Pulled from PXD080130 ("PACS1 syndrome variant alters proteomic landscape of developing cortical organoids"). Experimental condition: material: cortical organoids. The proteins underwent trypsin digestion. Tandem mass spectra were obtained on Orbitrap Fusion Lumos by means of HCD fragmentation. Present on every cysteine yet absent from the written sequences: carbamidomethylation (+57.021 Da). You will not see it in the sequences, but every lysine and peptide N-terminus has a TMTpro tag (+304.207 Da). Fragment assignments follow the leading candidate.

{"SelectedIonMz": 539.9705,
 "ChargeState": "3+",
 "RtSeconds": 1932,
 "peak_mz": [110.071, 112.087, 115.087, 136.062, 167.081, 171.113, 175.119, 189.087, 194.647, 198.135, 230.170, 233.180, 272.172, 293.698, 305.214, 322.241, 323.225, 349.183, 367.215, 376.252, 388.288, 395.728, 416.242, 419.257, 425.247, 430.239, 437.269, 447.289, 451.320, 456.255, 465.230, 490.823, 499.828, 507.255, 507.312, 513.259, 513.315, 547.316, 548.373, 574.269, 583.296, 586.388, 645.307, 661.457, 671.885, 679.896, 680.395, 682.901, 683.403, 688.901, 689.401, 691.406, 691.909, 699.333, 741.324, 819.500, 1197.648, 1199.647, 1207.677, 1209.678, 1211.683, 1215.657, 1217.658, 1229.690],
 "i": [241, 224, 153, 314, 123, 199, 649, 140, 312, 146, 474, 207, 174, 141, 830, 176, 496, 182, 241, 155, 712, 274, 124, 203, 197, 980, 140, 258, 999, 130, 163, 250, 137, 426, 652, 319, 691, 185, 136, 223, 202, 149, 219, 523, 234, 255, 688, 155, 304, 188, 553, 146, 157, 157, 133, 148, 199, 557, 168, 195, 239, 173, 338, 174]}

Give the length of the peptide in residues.
Residues: 8.

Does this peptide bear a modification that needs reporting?
Yes, the peptide bears phosphorylation on S5.

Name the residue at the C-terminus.
Lysine, written K.

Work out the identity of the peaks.
112.087 immonium R-NH3 | 305.214 cleaved tag | 395.728 b(4)++ | 419.257 b(1)+ | 430.239 b(5)-H3PO4++ | 451.320 y(1)+ | 507.312 p-H3PO4+++ | 547.316 b(2)+ | 661.457 y(3)+ | 1199.647 y(7)+

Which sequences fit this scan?
NQSRS[Phospho]PIK
Certainty: 98%
Other contenders: nothing close